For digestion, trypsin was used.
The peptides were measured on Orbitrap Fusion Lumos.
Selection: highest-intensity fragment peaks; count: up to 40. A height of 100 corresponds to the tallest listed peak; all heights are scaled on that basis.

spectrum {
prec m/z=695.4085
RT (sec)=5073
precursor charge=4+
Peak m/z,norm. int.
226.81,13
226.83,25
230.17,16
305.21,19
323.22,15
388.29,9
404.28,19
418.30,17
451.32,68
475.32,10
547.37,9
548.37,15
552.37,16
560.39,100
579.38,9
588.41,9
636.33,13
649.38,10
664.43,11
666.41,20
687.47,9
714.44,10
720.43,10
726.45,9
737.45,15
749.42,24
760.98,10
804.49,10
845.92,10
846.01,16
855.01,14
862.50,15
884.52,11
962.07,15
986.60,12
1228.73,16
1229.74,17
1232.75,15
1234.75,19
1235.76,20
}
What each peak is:
mz,ion
305.21,tag ion
418.30,b1
451.32,y1
475.32,b2
552.37,y2
560.39,b5^2
588.41,b3
649.38,y3-17
666.41,y3
687.47,b4
720.43,y4-17
737.45,y4
760.98,b8^2
804.49,b9^2
846.01,b10-18^2
855.01,b10^2
884.52,y5
Plausible peptides:
* [+304.2071]-LGIVK[+304.2071]PW[+3.9949]NSTWFANTK[+304.2071] (85%)
Mods: a TMTpro tag on the N-terminus, a TMTpro tag on K5, oxidation to kynurenine on W7 and a TMTpro tag on K16; Molecular formula: C112[13C]21H207N25[15N]6O32; Theoretical neutral mass: 2777.6050 Da; Precursor mass error: -0.0 ppm; Matched intensity: 52%; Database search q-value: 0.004